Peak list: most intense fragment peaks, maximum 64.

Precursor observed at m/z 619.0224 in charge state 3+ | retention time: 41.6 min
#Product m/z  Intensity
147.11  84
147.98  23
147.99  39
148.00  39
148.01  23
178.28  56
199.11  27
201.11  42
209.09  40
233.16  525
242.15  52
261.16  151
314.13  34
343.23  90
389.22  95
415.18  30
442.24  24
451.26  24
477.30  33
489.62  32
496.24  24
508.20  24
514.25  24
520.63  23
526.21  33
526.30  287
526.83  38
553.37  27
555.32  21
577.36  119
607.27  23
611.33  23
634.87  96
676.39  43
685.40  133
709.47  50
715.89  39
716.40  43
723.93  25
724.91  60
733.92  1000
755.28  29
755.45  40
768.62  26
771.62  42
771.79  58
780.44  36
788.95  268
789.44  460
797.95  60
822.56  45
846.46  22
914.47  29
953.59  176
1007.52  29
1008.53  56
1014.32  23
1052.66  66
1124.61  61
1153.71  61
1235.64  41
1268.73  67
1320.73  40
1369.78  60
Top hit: FIQPTDTVMIRPLPVK
Probability: 99%
Modified residues: none; Formula: C86H143N21O22S; Theoretical neutral mass: 1854.0437 Da; Precursor mass error: +0.9 ppm; Matched intensity: 73%; Bonds covered: 12 of 15; Species: Homo sapiens; Residues the ladder does not order: F1-I2, P12-L13, P14-V15
Fragment assignments: 147.11: y1 +K; 343.23: y3 +PV; 553.37: y5 +PL; 709.47: y6 +R; 822.56: y7 +I; 953.59: y8 +M; 477.30: y8²⁺; 1052.66: y9 +V; 526.83: y9²⁺; 1153.71: y10 +T; 577.36: y10²⁺; 1268.73: y11 +D; 634.87: y11²⁺; 1369.78: y12 +T; 685.40: y12²⁺; 733.92: y13²⁺ +P; 489.62: y13³⁺; 797.95: y14²⁺ +Q; 261.16: b2 +FI; 389.22: b3 +Q; 676.39: y12-H2O²⁺; 788.95: y14-H2O²⁺; 789.44: y14-NH3²⁺; 846.46: b15-NH3²⁺; 233.16: a2; 199.11: int PT; 242.15: int IQ; 314.13: int PTD; 415.18: int PTDT; 514.25: int PTDTV

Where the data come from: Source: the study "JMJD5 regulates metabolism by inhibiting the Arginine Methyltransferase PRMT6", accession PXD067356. Species in the dataset: Homo sapiens and Mus musculus. Experimental condition: genotype: JMJD5 wild type. Digestion protease: trypsin. Instrument used: Orbitrap Fusion Lumos. Fragmentation used: HCD.